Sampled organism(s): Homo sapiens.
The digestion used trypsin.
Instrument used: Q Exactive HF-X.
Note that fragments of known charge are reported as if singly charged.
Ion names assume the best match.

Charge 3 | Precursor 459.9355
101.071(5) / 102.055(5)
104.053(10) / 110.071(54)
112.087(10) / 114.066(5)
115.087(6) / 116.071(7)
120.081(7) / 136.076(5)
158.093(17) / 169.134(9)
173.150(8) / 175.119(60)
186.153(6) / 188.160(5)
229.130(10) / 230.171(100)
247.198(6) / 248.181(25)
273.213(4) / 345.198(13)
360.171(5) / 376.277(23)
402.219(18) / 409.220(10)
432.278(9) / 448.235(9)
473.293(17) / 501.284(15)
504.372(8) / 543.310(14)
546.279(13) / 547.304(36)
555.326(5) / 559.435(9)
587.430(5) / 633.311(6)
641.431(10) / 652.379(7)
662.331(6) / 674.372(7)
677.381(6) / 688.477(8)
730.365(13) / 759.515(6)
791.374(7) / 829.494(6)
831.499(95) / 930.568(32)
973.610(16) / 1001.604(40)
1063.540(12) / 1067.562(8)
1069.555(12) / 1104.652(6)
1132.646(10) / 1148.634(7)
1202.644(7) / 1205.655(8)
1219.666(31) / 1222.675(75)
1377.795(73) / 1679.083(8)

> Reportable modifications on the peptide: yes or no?
Yes. On the peptide: a TMT 6/10/11-plex tag on the N-terminus and a TMT 6/10/11-plex tag on K1.

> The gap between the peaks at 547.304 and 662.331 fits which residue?
The gap equals 115.027 and corresponds to aspartate (D), which has a residue mass of 115.027.

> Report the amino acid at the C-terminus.
That is arginine (R).

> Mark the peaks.
175.119 = y(1) | 448.235 = y(4) | 547.304 = y(5) | 662.331 = y(6) | 791.374 = y(7) | 587.430 = b(1) | 831.499 = b(3) | 930.568 = b(4) | 1001.604 = b(5) | 1132.646 = b(6) | 158.093 = y(1)-17 | 229.130 = y(2)-17 | 360.171 = y(3)-17 | 559.435 = a(1) | 688.477 = a(2) | 973.610 = a(5) | 1104.652 = a(6) | 1377.795 = precursor | 102.055 = immonium E | 104.053 = immonium M | 112.087 = immonium R-17 | 230.171 = cleaved tag

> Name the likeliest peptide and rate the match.
(+229.16)-K(+229.16)EDVAMAR (prob. 99%)

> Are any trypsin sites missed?
Yes, 1; the enzyme did not cut after K1.

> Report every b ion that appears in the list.
b1, b3, b4, b5 and b6.

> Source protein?
RNA-binding protein MEX3B (MEX3B, Q6ZN04), residues 117 to 124.